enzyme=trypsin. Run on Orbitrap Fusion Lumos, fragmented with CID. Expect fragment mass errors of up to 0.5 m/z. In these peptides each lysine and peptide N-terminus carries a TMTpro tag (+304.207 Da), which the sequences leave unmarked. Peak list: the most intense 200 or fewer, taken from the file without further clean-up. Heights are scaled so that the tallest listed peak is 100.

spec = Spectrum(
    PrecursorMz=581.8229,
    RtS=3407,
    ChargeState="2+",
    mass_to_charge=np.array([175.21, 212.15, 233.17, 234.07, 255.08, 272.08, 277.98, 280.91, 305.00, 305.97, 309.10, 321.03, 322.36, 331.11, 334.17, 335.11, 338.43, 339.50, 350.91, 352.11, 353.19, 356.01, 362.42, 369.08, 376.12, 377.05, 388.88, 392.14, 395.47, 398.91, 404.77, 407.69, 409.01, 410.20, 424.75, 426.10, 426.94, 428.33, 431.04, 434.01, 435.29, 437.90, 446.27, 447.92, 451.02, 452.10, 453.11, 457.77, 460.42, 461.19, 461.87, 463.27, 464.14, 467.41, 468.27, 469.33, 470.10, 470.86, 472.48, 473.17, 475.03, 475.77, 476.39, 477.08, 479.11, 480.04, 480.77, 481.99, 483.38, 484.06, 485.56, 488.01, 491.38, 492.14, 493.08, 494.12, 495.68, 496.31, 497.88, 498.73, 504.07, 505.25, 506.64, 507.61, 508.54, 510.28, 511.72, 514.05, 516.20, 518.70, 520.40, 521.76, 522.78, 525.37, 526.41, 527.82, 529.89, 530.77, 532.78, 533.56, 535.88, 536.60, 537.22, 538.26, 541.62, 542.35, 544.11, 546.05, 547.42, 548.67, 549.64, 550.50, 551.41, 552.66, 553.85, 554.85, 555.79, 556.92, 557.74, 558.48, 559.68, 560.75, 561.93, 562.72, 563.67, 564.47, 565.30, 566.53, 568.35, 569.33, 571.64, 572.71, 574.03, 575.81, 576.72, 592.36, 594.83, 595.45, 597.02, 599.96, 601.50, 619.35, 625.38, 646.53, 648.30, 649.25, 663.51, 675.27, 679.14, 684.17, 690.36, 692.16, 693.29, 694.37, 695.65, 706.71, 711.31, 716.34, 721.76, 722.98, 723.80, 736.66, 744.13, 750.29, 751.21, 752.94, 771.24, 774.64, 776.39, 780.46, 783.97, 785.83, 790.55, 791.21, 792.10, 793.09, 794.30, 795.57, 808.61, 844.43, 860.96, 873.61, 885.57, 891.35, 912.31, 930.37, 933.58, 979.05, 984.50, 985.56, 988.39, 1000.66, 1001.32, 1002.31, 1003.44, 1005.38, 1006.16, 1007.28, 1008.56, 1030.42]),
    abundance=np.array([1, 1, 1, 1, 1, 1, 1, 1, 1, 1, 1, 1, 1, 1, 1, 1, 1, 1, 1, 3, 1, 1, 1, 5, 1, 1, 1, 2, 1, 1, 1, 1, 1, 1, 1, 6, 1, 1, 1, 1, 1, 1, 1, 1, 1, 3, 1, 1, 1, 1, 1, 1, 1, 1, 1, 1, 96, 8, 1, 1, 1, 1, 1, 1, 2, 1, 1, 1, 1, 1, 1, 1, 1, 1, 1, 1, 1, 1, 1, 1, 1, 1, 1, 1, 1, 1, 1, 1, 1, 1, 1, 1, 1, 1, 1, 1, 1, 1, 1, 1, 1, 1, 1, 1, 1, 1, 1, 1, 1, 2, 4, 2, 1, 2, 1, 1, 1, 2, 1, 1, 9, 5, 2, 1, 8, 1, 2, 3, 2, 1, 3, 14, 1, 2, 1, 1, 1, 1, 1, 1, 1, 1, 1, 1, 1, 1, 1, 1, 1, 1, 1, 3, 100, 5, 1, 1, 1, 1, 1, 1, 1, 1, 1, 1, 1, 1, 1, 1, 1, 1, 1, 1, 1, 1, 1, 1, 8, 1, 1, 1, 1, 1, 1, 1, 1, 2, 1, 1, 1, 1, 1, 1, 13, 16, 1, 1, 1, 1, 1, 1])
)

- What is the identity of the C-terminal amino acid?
  R = arginine.

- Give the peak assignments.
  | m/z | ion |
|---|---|
| 369.08 | y3 +PPR |
| 470.10 | y4 +T |
| 479.11 | b2 +SS |
| 693.29 | b4 +VD |
| 794.30 | b5 +T |
| 352.11 | y3-NH3 |
| 452.10 | y4-H2O |
| 572.71 | p-H2O 2+ |
| 353.19 | y3-NH3 isotope |
| 453.11 | y4-H2O isotope |
| 694.37 | b4 isotope |

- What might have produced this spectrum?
  SSVDTPPR [highly likely, 90%]

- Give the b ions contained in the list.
  b2, b4 and b5.

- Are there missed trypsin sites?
  Count: 0.

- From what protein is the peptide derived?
  Male-specific lethal 1 homolog (MSL1, Q68DK7), residues 392 to 399.

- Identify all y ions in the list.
  y3 and y4.